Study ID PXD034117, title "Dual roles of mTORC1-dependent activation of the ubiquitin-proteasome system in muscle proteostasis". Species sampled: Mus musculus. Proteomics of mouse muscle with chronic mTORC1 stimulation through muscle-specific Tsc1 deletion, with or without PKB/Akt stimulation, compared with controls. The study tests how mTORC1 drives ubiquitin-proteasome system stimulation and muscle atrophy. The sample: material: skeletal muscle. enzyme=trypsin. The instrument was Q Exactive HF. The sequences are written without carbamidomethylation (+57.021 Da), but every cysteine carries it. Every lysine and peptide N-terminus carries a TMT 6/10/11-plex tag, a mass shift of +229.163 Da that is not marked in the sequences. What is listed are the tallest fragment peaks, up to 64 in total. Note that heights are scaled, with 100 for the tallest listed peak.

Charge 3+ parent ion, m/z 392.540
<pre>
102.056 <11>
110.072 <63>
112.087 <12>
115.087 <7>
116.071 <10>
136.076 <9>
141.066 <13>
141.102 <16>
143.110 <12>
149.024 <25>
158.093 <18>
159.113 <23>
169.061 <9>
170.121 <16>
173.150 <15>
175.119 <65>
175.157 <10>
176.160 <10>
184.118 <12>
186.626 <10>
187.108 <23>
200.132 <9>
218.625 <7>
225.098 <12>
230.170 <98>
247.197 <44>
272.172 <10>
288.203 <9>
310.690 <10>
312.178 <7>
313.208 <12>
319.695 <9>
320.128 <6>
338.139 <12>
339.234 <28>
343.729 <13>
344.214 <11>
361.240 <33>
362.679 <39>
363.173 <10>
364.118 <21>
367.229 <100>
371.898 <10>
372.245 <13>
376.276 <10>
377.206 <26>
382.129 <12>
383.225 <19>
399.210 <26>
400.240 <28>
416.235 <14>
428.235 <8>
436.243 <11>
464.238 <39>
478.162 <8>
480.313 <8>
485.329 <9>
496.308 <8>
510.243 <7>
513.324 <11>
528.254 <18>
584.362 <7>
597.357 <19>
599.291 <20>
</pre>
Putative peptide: M(ox)SLAESHR
Match confidence: 99%
PTMs: oxidation on M1
Elemental formula: C45[13C]4H83N14[15N]O16S
Intensity explained: 38%
Bond coverage: 7 of 7
Species: Mus musculus
Order not fixed by the main ion series: none
Fragment annotation:
Imm-E: 102.06
Imm-H: 110.07
Imm-R-NH3: 112.09
y1-NH3+: 158.09
y1+: 175.12
cleaved tag: 230.17
y2+: 312.18
b1+: 377.21
y3+: 399.21
b2-CH4SO+: 400.24
a2+: 436.24
b2+: 464.24
y4-H2O+: 510.24
b3-CH4SO+: 513.32
y4+: 528.25
b4-CH4SO+: 584.36
y5+: 599.29